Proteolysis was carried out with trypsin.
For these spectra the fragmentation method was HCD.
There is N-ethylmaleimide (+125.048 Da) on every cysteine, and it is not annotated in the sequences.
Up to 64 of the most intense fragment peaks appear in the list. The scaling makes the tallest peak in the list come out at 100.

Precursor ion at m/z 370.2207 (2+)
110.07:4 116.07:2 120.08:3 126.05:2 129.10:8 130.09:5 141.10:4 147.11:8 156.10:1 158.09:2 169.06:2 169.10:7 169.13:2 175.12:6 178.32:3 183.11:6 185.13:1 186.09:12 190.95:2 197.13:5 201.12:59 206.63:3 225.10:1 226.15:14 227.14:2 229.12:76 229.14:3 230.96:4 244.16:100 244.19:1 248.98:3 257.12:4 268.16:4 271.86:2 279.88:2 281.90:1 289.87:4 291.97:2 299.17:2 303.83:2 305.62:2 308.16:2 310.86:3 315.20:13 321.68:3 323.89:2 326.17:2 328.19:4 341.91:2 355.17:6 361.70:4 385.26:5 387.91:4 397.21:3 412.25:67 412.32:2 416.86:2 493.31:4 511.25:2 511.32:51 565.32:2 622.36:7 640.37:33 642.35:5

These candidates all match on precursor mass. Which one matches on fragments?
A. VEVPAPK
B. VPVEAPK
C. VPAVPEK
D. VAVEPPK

Answer: A (VEVPAPK). Looking at matched b and y ions, we get 9 for A, 5 for B, 4 for C and 3 for D.

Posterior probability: 0.99
Ion assignments: y1 (147.11), y2 (244.16), y3 (315.20), y4 (412.25), y4++ (206.63), y5 (511.32), y6 (640.37), b2 (229.12), b3 (328.19), y1-H2O (129.10), y1-NH3 (130.09), y2-H2O (226.15), y2-NH3 (227.14), y6-H2O (622.36), a2 (201.12), int PA-CO (141.10), int PA (169.10), int VP-CO (169.13), int VP (197.13), int VPA (268.16), int EVP-H2O (308.16), int EVP (326.17), int EVPA (397.21)